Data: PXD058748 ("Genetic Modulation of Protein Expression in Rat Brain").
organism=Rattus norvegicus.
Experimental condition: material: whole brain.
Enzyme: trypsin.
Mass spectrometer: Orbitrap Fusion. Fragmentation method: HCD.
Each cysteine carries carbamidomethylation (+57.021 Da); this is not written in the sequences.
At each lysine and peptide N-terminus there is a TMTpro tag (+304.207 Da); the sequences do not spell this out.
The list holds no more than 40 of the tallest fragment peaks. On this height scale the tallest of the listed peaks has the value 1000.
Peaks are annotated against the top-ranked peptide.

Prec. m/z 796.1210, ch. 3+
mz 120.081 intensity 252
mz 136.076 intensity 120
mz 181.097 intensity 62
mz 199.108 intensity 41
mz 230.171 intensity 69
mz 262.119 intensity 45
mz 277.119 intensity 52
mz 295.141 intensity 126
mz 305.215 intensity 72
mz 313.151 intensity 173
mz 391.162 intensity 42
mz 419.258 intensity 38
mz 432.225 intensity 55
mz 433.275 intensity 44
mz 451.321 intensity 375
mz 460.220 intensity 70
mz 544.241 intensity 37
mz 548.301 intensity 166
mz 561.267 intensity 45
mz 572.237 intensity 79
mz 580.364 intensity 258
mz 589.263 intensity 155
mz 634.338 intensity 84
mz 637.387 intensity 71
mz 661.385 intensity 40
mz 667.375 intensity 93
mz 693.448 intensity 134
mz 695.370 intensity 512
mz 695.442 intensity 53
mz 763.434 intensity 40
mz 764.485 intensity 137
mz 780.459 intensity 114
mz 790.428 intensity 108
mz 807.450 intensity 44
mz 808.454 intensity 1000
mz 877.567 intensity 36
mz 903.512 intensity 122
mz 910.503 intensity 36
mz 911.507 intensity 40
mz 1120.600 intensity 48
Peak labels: y1 at 451.321 | y2 at 580.364 | y3 at 693.448 | y4 at 764.485 | y5 at 877.567 | b1 at 419.258 | b2 at 548.301 | b3 at 695.370 | b4 at 808.454 | b7 at 1120.600 | a3 at 667.375 | a4 at 780.459 | int. PT-H2O at 181.097 | int. PT at 199.108 | int. NF at 262.119 | int. EF at 277.119 | int. PTN-H2O at 295.141 | int. PTN at 313.151 | int. NFE at 391.162 | int. PTNF at 460.220 | int. PTNFE at 589.263 | F immonium at 120.081 | cleaved tag at 305.215
Proposed peptide: NEFIPTNFEILALEK, probability 99%
PTMs: only the fixed ones
Formula: C99[13C]14H178N20[15N]4O31
Precursor error: -1.2 ppm
Explained intensity: 79%
Protein: Insulin-degrading enzyme (Ide, P35559)
Protein positions: 528-542
Species: Rattus norvegicus
Observed mass: 2385.341 Da
Order taken from the database: P5-N7, F8-I10